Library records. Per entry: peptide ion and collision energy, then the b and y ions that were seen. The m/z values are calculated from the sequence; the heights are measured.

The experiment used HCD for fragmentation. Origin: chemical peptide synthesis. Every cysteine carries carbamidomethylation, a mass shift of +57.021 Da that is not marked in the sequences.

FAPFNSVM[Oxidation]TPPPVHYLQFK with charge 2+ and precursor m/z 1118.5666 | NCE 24
147.113 [8%] <y1>
294.181 [8%] <y2>
422.240 [8%] <y3>
577.277 [7%] <b5>
664.309 [13%] <b6>
698.387 [9%] <y5>
763.377 [8%] <b7>
835.446 [14%] <y6>
910.413 [11%] <b8>
1009.514 [53%] <y17++>
1011.460 [34%] <b9>
1045.514 [13%] <b18++>
1128.620 [17%] <y9>
1225.673 [100%] <y10>
1326.720 [15%] <y11>
1473.756 [23%] <y12>
1572.824 [12%] <y13>

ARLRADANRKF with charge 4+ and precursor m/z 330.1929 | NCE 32
166.086 [13%] <y1>
228.146 [8%] <b2>
228.470 [1%] <b6+++>
249.169 [12%] <b4++>
282.666 [1%] <y4++>
284.688 [3%] <b5++>
294.181 [2%] <y2>
318.185 [2%] <y5++>
341.230 [3%] <b3>
342.197 [100%] <b9+++>
342.201 [100%] <b6++>
364.209 [4%] <y9+++>
375.698 [1%] <y6++>
377.720 [6%] <b7++>
384.895 [7%] <b10+++>
411.217 [1%] <y7++>
434.741 [10%] <b8++>
450.282 [3%] <y3>
512.792 [3%] <b9++>
545.809 [2%] <y9++>
564.325 [4%] <y4>
635.362 [3%] <y5>
683.395 [1%] <b6>
750.389 [1%] <y6>
754.432 [1%] <b7>
868.475 [1%] <b8>

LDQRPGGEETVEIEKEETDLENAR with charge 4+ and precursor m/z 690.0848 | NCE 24
175.119 [2%] <y1>
229.118 [22%] <b2>
245.124 [1%] <y4++>
246.156 [2%] <y2>
257.143 [2%] <b4++>
301.666 [4%] <y5++>
357.177 [2%] <b3>
359.180 [2%] <y6++>
360.199 [12%] <y3>
362.690 [1%] <b7++>
409.704 [3%] <y7++>
427.212 [6%] <b8++>
474.225 [1%] <y8++>
482.907 [1%] <y12+++>
489.242 [26%] <y4>
491.733 [18%] <b9++>
513.278 [11%] <b4>
525.921 [1%] <y13+++>
538.746 [1%] <y9++>
542.257 [34%] <b10++>
558.944 [4%] <y14+++>
591.791 [14%] <b11++>
592.627 [2%] <y15+++>
602.326 [16%] <y5>
602.794 [9%] <y10++>
610.331 [1%] <b5>
635.641 [1%] <y16+++>
647.313 [5%] <b17+++>
656.312 [18%] <b12++>
667.315 [17%] <y11++>
680.996 [1%] <b18+++>
712.854 [3%] <b13++>
717.353 [13%] <y6>
719.338 [3%] <b19+++>
723.857 [40%] <y12++>
749.020 [8%] <y20+++>
757.033 [1%] <b20+++>
777.376 [1%] <b14++>
788.378 [100%] <y13++>
800.047 [1%] <b21+++>
801.054 [6%] <y21+++>
818.400 [8%] <y7>
837.913 [34%] <y14++>
838.061 [10%] <b22+++>
843.740 [40%] <y22+++>
853.416 [6%] <b8>
882.083 [38%] <y23+++>
888.437 [21%] <y15++>
905.945 [2%] <b16++>
947.443 [5%] <y8>
952.958 [6%] <y16++>
970.466 [5%] <b17++>
982.459 [10%] <b9>
1020.990 [2%] <b18++>
1074.501 [1%] <y19++>
1076.485 [5%] <y9>
1078.503 [11%] <b19++>
1083.506 [10%] <b10>
1123.027 [1%] <y20++>
1135.045 [1%] <b20++>
1182.575 [3%] <b11>
1204.580 [1%] <y10>
1311.618 [2%] <b12>

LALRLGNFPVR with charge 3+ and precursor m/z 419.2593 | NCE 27
175.119 [5%] <y1>
185.128 [6%] <b2>
186.124 [3%] <y3++>
227.660 [1%] <b4++>
259.658 [1%] <y4++>
274.187 [2%] <y2>
369.735 [1%] <b7++>
371.240 [22%] <y3>
443.269 [1%] <b8++>
454.314 [1%] <b4>
479.783 [4%] <y8++>
518.309 [3%] <y4>
536.325 [75%] <y9++>
571.843 [100%] <y10++>
624.419 [2%] <b6>
632.352 [1%] <y5>
689.373 [2%] <y6>
738.462 [13%] <b7>
802.457 [2%] <y7>
885.531 [1%] <b8>